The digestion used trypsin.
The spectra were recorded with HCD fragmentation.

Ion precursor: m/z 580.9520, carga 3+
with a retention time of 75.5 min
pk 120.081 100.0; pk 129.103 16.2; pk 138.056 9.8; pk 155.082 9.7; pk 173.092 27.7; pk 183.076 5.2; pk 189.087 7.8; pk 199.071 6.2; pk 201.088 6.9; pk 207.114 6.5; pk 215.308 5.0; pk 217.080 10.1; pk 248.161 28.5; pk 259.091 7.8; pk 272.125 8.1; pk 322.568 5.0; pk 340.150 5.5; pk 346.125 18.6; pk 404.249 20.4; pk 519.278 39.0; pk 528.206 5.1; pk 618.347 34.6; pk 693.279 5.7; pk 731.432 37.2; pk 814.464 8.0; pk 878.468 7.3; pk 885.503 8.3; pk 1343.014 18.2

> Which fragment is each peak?
120.081 is imm F; 129.103 is y1-H2O; 173.092 is a2; 183.076 is b2-H2O; 189.087 is int SE-CO; 199.071 is int SE-H2O; 201.088 is b2; 217.080 is int SE; 248.161 is y2; 259.091 is int EE; 272.125 is int VDG; 346.125 is int SEE; 404.249 is y4; 519.278 is y5; 618.347 is y6; 693.279 is b6; 731.432 is y7; 814.464 is y8-CH4SO; 878.468 is y8; 885.503 is y9-CH4SO

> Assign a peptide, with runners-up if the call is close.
{"EAFSEEVAM[Oxidation]LVDGVTK": "99%"}

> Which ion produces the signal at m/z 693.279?
The ion b6 accounts for m/z 693.279: the first 6 residues (EAFSEE), charge 1+.

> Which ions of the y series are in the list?
y2, y4, y5, y6, y7 and y8.